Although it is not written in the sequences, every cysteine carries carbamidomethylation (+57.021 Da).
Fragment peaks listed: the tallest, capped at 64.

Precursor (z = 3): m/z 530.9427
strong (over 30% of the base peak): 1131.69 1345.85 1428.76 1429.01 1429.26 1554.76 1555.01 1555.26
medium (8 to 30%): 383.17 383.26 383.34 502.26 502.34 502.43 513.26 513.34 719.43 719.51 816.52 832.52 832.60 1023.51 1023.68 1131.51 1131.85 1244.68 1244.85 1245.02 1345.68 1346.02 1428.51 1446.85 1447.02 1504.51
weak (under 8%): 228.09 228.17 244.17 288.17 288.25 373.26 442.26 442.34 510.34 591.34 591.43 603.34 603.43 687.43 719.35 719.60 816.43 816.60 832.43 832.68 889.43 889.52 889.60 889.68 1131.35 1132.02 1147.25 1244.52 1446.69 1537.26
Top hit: SGTTISAGDVVAFTHK (confidence 90%)
Modifications: none
Elemental formula: C69H111N19O24
Theoretical neutral mass: 1589.8049 Da
Explained intensity: 14%
Bond coverage: 7 of 15
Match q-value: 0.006
Protein: DNA-directed RNA polymerase subunit beta' (rpoC, Q6MRX5)
Stretches of unproven order: S6-V10, A12-K16
Peaks accounted for:
| m/z | ion |
|---|---|
| 228.09 | b3-H2O |
| 442.26 | b5-H2O |
| 502.34 | y15³⁺ |
| 603.34 | y5 |
| 889.60 | b10 |
| 1131.69 | y11 |
| 1244.85 | y12 |
| 1345.85 | y13 |
| 1446.85 | y14 |

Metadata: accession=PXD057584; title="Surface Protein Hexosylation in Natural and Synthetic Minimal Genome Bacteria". The study covers Mycoplasmoides genitalium G37 and Mycoplasma mycoides subsp. capri str. GM12. Recorded for this sample: strain: JCVI-Syn3A; material: membrane-enriched cell fraction; genotype: synthetic minimal genome; medium: SP4 medium with 3 mg/mL maltose; time: stationary phase; extract: trypsin/Lys-C digest, C18 cleanup. Enzymatic digestion was performed using trypsin. Analysis was carried out on LTQ Orbitrap Velos Pro. Low-resolution MS/MS; allow 0.5 m/z on fragment masses.